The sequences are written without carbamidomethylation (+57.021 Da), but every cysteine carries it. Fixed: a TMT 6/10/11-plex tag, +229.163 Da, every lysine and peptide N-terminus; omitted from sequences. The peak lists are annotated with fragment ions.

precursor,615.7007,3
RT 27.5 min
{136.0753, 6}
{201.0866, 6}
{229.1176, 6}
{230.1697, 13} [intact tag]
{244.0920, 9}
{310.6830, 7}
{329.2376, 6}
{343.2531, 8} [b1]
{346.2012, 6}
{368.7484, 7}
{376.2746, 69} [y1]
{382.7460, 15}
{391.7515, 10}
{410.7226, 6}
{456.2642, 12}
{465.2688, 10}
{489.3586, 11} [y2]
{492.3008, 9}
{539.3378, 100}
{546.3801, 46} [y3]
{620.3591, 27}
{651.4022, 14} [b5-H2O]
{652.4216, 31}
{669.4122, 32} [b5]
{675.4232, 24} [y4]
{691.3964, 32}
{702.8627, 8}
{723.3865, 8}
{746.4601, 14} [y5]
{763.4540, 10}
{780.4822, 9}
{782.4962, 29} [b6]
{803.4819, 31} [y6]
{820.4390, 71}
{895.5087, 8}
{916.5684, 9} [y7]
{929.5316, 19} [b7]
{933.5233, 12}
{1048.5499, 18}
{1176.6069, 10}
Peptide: LPAGTLM(ox)LGAEGIK (confidence 0.99)
Molecular formula: C77[13C]8H147N17[15N]2O23S; Calculated mass: 1844.0847 Da; Matched intensity: 41%; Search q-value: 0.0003; Source protein: Serine/threonine-protein phosphatase (CTHT_0067500, G0SGT5); Measured neutral mass: 1844.080 Da

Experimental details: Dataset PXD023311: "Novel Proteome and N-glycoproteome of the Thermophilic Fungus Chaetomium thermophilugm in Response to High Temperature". Taxon: Thermochaetoides thermophila. The sample: strain: CGMCC 3.17990; material: mycelium; medium: CCM medium; time: 3 days growth; temperature: 30, 50 and 55 °C mixed in one TMT set; fraction: 1. The proteins were cleaved with trypsin. Instrument: Q Exactive Plus (fragmentation by HCD).